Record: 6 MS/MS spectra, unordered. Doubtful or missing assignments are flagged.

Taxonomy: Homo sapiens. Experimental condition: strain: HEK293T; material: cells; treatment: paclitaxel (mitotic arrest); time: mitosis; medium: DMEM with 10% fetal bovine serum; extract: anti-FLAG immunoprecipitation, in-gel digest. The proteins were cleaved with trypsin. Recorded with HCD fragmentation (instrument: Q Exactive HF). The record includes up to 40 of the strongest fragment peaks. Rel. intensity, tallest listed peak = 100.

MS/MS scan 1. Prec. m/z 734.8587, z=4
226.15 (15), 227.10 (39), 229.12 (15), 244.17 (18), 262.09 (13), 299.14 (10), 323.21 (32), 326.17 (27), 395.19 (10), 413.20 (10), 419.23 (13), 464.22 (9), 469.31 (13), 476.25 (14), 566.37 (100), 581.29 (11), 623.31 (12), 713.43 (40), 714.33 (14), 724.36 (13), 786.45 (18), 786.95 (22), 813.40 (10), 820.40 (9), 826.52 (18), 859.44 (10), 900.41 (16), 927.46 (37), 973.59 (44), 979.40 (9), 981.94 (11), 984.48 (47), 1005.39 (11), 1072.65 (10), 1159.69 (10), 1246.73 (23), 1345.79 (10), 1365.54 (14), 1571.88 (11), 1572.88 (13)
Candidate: not identified

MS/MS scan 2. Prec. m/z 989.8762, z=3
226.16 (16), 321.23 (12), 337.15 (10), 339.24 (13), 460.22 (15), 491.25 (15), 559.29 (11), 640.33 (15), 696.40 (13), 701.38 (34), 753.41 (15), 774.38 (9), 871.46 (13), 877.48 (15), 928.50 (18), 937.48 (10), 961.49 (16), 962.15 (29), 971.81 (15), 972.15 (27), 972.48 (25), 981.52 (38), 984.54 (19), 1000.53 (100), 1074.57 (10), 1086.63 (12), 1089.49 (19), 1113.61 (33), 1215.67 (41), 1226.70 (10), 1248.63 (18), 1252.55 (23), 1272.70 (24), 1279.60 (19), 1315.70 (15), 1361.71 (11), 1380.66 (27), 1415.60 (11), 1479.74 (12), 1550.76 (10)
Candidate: KPLPDHVSIVEPK(cam)DEILPTTPISEQK - unlikely, 15%; or KPLPDHVSIVEPKD(cam)EILPTTPISEQK - unlikely, 10%; or KPLPDHVSIVEPKDE(cam)ILPTTPISEQK - unlikely, 5%
Fragment matches, taking the likeliest candidate:
226.16 16 b2
321.23 12 b3-H2O
337.15 10 unknown
339.24 13 b3
460.22 15 unknown
491.25 15 y4
559.29 11 unknown
640.33 15 int PK(cam)DEI
696.40 13 unknown
701.38 34 y6
753.41 15 int PK(cam)DEIL
774.38 9 unknown
871.46 13 b15++
877.48 15 unknown
928.50 18 unknown
937.48 10 unknown
961.49 16 unknown
962.15 29 unknown
971.81 15 unknown
972.15 27 unknown
972.48 25 unknown
981.52 38 unknown
984.54 19 b17++
1000.53 100 y9
1074.57 10 unknown
1086.63 12 b10
1089.49 19 unknown
1113.61 33 y10
1215.67 41 b11
1226.70 10 y11
1248.63 18 unknown
1252.55 23 unknown
1272.70 24 unknown
1279.60 19 unknown
1315.70 15 unknown
1361.71 11 unknown
1380.66 27 unknown
1415.60 11 unknown
1479.74 12 unknown
1550.76 10 unknown

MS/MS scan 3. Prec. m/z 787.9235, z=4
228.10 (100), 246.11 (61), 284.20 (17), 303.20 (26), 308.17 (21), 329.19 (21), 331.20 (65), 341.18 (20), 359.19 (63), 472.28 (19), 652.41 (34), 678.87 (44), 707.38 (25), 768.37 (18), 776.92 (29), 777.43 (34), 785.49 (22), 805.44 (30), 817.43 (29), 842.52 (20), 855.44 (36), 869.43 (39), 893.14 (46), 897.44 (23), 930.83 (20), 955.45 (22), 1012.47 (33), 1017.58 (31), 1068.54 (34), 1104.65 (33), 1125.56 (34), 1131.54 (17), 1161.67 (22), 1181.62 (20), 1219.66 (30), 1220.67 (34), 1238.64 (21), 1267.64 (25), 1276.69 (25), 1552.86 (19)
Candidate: none found

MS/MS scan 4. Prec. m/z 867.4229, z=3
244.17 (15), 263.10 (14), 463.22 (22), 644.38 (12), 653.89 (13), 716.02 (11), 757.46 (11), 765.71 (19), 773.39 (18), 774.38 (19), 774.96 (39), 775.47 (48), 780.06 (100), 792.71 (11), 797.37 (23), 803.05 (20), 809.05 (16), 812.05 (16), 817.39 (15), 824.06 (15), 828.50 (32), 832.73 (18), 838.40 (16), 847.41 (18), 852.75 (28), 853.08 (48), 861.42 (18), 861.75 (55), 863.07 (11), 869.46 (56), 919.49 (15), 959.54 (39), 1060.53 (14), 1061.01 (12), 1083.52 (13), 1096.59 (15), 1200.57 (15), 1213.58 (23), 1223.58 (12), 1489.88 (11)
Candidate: FDTTFESARPTQTHMALVQLER plus a sodium ion in place of a proton (+21.982 Da), site not determined - possible, 40%
Fragment matches:
244.17 15 unknown
263.10 14 unknown
463.22 22 unknown
644.38 12 y5
653.89 13 unknown
716.02 11 unknown
757.46 11 y6
765.71 19 unknown
773.39 18 unknown
774.38 19 unknown
774.96 39 unknown
775.47 48 unknown
780.06 100 unknown
792.71 11 unknown
797.37 23 unknown
803.05 20 unknown
809.05 16 unknown
812.05 16 unknown
817.39 15 unknown
824.06 15 unknown
828.50 32 y7
832.73 18 unknown
838.40 16 unknown
847.41 18 unknown
852.75 28 unknown
853.08 48 unknown
861.42 18 precursor-H2O+++
861.75 55 precursor-NH3+++
863.07 11 unknown
869.46 56 unknown
919.49 15 y16++
959.54 39 y8
1060.53 14 unknown
1061.01 12 unknown
1083.52 13 b19-H2O++
1096.59 15 y9
1200.57 15 unknown
1213.58 23 b21++
1223.58 12 unknown
1489.88 11 unknown

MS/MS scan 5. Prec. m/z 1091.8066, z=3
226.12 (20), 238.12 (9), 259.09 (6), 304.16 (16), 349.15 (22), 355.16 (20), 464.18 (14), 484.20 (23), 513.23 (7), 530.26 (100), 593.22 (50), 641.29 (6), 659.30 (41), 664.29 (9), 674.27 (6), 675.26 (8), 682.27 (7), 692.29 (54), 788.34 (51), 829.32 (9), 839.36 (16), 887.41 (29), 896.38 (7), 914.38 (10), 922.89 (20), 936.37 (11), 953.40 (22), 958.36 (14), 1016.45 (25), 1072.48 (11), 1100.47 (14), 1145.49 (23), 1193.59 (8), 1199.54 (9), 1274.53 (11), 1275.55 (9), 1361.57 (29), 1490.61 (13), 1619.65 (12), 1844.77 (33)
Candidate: (cam)-YQDEVFGGFVTEPQEESEEEVEEPEER - likely, 75%
Fragment matches:
226.12 20 int PQ
238.12 9 unknown
259.09 6 int EE
304.16 16 y2
349.15 22 b2
355.16 20 int EPQ
464.18 14 b3
484.20 23 int EPQE
513.23 7 y4-NH3
530.26 100 y4
593.22 50 b4
641.29 6 y5-H2O
659.30 41 y5
664.29 9 a5
674.27 6 b5-H2O
675.26 8 b5-NH3
682.27 7 unknown
692.29 54 b5
788.34 51 y6
829.32 9 unknown
839.36 16 b6
887.41 29 y7
896.38 7 b7
914.38 10 y15-NH3++
922.89 20 y15++
936.37 11 b8-NH3
953.40 22 b8
958.36 14 unknown
1016.45 25 y8
1072.48 11 unknown
1100.47 14 b9
1145.49 23 y9
1193.59 8 unknown
1199.54 9 b10
1274.53 11 y10
1275.55 9 unknown
1361.57 29 y11
1490.61 13 y12
1619.65 12 y13
1844.77 33 y15

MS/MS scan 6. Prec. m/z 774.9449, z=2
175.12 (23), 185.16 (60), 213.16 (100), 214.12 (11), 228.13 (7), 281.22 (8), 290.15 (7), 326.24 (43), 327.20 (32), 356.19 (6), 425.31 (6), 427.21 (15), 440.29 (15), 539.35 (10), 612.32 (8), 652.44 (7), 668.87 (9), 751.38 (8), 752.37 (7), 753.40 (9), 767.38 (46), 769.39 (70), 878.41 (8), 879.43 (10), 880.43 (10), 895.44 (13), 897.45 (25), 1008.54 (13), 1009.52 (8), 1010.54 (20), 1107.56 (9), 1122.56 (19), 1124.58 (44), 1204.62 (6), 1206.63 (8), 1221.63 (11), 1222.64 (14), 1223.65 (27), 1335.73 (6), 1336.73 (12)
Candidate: LVIVNLQP(ox)TKHDR - possible, 45%
Fragment matches:
175.12 23 y1
185.16 60 a2
213.16 100 b2
214.12 11 int VN
228.13 7 int NL
281.22 8 unknown
290.15 7 y2
326.24 43 b3
327.20 32 int IVN
356.19 6 int NLQ
425.31 6 b4
427.21 15 y3
440.29 15 int IVNL
539.35 10 b5
612.32 8 y10++
652.44 7 b6
668.87 9 y11++
751.38 8 y6-H2O
752.37 7 y6-NH3
753.40 9 unknown
767.38 46 unknown
769.39 70 y6
878.41 8 unknown
879.43 10 y7-H2O
880.43 10 y7-NH3
895.44 13 unknown
897.45 25 y7
1008.54 13 unknown
1009.52 8 unknown
1010.54 20 y8
1107.56 9 y9-NH3
1122.56 19 unknown
1124.58 44 y9
1204.62 6 unknown
1206.63 8 y10-NH3
1221.63 11 unknown
1222.64 14 unknown
1223.65 27 y10
1335.73 6 unknown
1336.73 12 y11